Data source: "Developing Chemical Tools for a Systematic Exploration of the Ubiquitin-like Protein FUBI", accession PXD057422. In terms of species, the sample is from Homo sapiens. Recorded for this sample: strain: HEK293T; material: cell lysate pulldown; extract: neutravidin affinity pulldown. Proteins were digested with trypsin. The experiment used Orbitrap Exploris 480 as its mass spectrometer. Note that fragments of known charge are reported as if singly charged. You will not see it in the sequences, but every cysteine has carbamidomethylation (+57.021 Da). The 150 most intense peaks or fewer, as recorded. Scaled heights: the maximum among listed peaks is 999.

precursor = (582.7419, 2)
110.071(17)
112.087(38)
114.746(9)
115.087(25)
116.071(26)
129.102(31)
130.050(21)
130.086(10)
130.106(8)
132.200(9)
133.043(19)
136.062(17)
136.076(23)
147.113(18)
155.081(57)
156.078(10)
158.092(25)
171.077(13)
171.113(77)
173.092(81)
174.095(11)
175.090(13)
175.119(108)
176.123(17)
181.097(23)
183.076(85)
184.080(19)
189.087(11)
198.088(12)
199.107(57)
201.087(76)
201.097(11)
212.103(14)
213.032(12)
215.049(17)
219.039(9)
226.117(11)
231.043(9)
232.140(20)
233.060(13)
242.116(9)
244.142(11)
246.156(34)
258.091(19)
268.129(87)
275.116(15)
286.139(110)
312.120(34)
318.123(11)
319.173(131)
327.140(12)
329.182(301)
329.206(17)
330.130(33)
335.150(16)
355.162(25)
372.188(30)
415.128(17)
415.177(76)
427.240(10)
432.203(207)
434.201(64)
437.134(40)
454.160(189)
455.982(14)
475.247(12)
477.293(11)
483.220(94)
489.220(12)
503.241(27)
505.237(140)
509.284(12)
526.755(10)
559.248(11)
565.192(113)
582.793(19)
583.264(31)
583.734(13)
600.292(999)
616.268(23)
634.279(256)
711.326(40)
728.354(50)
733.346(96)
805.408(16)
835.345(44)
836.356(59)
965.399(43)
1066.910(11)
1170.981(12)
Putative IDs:
1. EDTGQEEGGSR | 65%
Neutral mass: 1163.469 Da
Fragment matches:
m/z 175.119: y1
m/z 319.173: y3
m/z 505.237: y5
m/z 634.279: y6
m/z 158.092: y1-NH3
m/z 244.142: y2-H2O
m/z 616.268: y6-H2O
m/z 318.123: a3
m/z 112.087: immonium R-NH3
m/z 176.123: y1 isotope